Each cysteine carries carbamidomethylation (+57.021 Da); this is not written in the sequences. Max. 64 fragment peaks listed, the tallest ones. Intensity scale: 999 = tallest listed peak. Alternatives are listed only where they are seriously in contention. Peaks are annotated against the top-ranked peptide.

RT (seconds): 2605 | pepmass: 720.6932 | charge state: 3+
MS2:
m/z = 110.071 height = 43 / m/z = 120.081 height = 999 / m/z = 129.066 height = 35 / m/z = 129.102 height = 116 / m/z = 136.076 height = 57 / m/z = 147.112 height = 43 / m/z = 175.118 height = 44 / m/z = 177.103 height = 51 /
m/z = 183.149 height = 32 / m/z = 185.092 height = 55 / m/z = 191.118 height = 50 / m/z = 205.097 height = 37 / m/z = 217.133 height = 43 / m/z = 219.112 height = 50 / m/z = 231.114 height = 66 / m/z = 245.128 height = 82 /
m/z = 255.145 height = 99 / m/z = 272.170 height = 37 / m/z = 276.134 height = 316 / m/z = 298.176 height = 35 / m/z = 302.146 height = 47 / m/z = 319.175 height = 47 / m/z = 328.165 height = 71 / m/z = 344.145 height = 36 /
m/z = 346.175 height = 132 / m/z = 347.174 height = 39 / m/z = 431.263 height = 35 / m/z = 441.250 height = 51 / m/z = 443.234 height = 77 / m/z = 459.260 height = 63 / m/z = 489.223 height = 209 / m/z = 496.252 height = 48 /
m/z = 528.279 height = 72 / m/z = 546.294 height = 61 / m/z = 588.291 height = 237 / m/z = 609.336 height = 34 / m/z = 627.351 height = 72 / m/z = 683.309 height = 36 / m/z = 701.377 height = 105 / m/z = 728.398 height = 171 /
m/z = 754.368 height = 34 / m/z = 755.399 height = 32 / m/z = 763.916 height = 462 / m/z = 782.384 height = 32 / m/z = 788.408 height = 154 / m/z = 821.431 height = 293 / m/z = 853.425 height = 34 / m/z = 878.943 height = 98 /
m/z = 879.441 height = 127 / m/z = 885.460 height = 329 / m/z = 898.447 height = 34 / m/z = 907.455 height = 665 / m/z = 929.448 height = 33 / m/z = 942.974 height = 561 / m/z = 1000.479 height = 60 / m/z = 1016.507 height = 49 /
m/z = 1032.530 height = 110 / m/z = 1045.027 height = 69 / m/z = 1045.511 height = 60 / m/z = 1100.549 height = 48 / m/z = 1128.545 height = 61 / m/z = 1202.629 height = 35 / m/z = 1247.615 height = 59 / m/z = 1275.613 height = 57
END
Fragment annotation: immonium F (120.08), b_2+ (129.07), y_1+ (175.12), internal-GF-CO (177.10), internal-PS (185.09), internal-FA-CO (191.12), internal-GF (205.10), internal-FP-CO (217.13), internal-FA (219.11), internal-FP (245.13), y_2-NH3+ (255.15), y_2+ (272.17), b_3+ (276.13), internal-PSI (298.18), a_4+ (319.18), b_4+ (347.17), y_8++ (443.23), y_4+ (489.22), y_5+ (588.29), y_6+ (701.38), y_13++ (728.40), y_14-NH3++ (755.40), y_14++ (763.92), y_7+ (788.41), y_15++ (821.43), y_16++ (878.94), y_16++ M+1 (879.44), y_8+ (885.46), y_17-H2O++ (898.45), y_17++ (907.46), y_18++ (942.97), y_19++ (1016.51), y_9+ (1032.53), y_20++ (1045.03), a_12+ (1100.55), b_12+ (1128.55), y_11+ (1202.63), a_13+ (1247.62), b_13+ (1275.61)
ID: AGFAGDDAPRAVFPSIVGCPR
Posterior probability: 0.99
Alternatives: none
Modifications: only the fixed ones
Formula: C95H146N28O28S
Precursor mass error: -0.2 ppm
Intensity explained: 82%
Measured neutral mass: 2159.058 Da

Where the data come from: Conditions of this sample: run type: standard. For these spectra the fragmentation method was HCD. Source: synthetic peptides.